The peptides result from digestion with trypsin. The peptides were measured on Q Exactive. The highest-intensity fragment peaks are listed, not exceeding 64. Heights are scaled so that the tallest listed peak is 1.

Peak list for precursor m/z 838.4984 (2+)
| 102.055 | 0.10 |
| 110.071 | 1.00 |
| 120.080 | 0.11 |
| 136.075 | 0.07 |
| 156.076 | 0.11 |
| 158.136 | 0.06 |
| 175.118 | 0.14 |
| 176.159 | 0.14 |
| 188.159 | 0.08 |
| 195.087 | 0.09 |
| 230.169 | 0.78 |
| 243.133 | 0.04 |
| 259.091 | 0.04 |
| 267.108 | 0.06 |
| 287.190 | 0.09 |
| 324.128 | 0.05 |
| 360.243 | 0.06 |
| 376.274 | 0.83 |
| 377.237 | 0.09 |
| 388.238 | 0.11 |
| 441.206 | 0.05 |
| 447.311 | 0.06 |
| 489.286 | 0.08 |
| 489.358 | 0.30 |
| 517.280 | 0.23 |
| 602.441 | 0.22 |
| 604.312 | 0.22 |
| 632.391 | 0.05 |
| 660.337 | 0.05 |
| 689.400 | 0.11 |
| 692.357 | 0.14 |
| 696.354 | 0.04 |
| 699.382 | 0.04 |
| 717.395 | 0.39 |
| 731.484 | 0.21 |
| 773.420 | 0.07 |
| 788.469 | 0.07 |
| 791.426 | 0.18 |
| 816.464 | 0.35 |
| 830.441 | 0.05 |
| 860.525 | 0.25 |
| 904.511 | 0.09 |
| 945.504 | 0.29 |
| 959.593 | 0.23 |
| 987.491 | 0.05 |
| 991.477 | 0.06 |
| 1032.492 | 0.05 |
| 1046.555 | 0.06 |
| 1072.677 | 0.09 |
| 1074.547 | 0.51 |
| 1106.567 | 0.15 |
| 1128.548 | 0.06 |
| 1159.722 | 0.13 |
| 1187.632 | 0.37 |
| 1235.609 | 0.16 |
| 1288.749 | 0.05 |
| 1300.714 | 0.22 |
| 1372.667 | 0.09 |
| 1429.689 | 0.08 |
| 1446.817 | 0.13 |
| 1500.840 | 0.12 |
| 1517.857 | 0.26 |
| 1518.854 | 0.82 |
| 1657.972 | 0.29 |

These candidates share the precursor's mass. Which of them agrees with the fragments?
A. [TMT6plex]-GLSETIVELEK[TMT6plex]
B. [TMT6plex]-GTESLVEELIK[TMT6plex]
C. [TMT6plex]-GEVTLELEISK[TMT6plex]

B fits best.

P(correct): 0.99
Peak assignments: 376.274 (y1) | 230.169 (tag ion) | 1074.547 (b8) | 717.395 (b5) | 1187.632 (b9) | 816.464 (b6) | 489.358 (y2) | 945.504 (b7) | 860.525 (y5) | 517.280 (b3) | 959.593 (y6) | 602.441 (y3) | 604.312 (b4) | 1300.714 (b10) | 731.484 (y4) | 388.238 (b2) | 689.400 (a5) | 102.055 (immonium E) | 287.190 (b1) | 1072.677 (y7) | 489.286 (a3) | 788.469 (a6) | 360.243 (a2) | 1046.555 (a8) | 1288.749 (y9) | 259.091 (internal EE) | 243.133 (internal EL) | 699.382 (b5-H2O)